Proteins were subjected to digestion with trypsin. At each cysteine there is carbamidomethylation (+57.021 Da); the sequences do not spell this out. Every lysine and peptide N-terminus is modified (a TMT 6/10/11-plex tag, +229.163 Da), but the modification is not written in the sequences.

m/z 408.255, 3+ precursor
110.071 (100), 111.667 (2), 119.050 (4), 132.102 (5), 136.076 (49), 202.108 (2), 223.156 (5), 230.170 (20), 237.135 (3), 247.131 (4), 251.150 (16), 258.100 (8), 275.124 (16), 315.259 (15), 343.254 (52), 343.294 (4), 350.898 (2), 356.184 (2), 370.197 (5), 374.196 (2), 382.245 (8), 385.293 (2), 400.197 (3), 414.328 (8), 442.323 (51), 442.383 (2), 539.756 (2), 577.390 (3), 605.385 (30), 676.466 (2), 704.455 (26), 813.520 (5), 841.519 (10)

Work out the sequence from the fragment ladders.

The precursor is at m/z 408.255, its charge is 3+, and its neutral mass is 1221.743 Da.

b series from the N-terminal end, starting value H+ (1.007):
b1 343.254: +342.247 = L/I with the terminal +229.16
b2 442.323: +99.069 = V
b3 605.385: +163.062 = Y
b4 704.455: +99.070 = V
b5 841.519: +137.064 = H
Difference between MH+ less water and the last b ion: 363.22 = a gap (residues unknown)

These singly charged ions give only part of the sequence: LVYVH[gap 363.22]. Leu and Ile weigh the same, so both are written L.

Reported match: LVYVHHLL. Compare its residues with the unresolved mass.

- HLL: calculated 363.227, observed 363.22
Calculated mass 1221.744 Da; observed 1221.743 Da.

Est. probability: 0.98
Explained peaks: imm(H) = 110.071 | y1 = 132.102 | imm(Y) = 136.076 | internal HL-CO = 223.156 | tag ion = 230.170 | internal VH = 237.135 | internal HH-CO = 247.131 | internal HL = 251.150 | internal HH = 275.124 | a1 = 315.259 | b1 = 343.254 | internal VHH = 374.196 | y3 = 382.245 | internal YVH = 400.197 | a2 = 414.328 | b2 = 442.323 | a3 = 577.390 | b3 = 605.385 | b4 = 704.455 | a5 = 813.520 | b5 = 841.519